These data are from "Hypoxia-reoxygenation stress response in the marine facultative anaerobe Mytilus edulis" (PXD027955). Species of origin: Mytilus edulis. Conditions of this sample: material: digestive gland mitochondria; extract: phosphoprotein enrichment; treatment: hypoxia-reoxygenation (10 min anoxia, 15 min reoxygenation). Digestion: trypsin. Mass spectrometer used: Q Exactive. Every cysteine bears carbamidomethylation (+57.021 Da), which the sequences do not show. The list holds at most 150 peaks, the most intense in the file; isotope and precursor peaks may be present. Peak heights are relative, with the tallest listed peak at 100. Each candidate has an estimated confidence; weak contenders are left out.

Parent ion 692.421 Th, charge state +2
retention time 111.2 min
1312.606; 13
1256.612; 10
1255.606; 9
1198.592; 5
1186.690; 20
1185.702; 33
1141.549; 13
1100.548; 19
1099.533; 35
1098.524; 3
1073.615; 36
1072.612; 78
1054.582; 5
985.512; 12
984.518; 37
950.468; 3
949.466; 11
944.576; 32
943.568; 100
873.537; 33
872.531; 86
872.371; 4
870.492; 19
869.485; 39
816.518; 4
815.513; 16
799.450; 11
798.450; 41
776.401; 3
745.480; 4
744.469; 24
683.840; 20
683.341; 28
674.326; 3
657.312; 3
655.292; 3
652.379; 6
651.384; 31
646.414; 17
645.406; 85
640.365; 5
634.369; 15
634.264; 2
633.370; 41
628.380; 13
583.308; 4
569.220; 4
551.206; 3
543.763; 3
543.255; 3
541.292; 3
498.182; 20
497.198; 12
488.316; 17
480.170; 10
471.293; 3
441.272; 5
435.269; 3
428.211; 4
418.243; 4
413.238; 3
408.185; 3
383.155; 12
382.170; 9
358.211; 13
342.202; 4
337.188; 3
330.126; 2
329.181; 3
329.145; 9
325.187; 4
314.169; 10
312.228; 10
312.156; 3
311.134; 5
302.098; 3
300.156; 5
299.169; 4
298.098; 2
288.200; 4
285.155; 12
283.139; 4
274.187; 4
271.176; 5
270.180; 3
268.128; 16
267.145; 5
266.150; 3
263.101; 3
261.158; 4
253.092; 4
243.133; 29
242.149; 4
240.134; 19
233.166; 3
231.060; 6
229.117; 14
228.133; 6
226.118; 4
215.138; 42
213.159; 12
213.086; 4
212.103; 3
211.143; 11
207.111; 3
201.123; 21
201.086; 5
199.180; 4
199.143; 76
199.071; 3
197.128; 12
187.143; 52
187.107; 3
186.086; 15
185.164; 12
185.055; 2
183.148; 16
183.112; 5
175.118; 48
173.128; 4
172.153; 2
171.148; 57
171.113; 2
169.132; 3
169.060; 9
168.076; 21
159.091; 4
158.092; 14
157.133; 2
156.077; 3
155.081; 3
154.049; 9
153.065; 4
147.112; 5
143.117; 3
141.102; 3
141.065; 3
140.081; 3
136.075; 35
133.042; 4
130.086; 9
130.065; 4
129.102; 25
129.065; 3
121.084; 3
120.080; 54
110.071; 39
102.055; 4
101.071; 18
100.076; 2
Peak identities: 175.118 (y1); 288.200 (y2); 435.269 (y3); 645.406 (y5); 744.469 (y6); 815.513 (y7); 872.531 (y8); 943.568 (y9); 1072.612 (y10); 1185.702 (y11); 199.143 (b2); 312.228 (b3); 441.272 (b4); 640.365 (b7); 158.092 (y1-NH3); 271.176 (y2-NH3); 418.243 (y3-NH3); 628.380 (y5-NH3); 171.148 (a2); 101.071 (int(AG-CO)); 129.065 (int(AG)); 143.117 (int(AV-CO)); 169.132 (int(VP-CO)); 171.113 (int(AV)); 183.148 (int(PI-CO)); 185.164 (int(VI-CO)); 197.128 (int(VP)); 201.086 (int(EA)); 211.143 (int(PI)); 213.159 (int(VI)); 215.138 (int(IE-CO)); 228.133 (int(GAV)); 233.166 (int(IF-CO)); 243.133 (int(IE)); 261.158 (int(IF)); 299.169 (int(AGAV)); 314.169 (int(IEA)); 325.187 (int(GAVP)); 329.145 (int(EAGA)); 342.202 (int(VIE)); 358.211 (int(PIF)); 413.238 (int(VIEA)); 471.293 (int(PIFI)); 102.055 (Imm-E); 120.080 (Imm-F); 121.084 (Imm-F iso1); 172.153 (a2 iso1); 646.414 (y5 iso1); 816.518 (y7 iso1); 873.537 (y8 iso1); 944.576 (y9 iso1); 1073.615 (y10 iso1)
Leading candidate: VVIEAGAVPIFIR - 0.99
PTMs: none; Calculated mass: 1382.8286 Da; Matched intensity: 52%; Cleavages seen: 10 of 12; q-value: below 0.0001; Taxon: Mytilus edulis; Observed mass: 1382.827 Da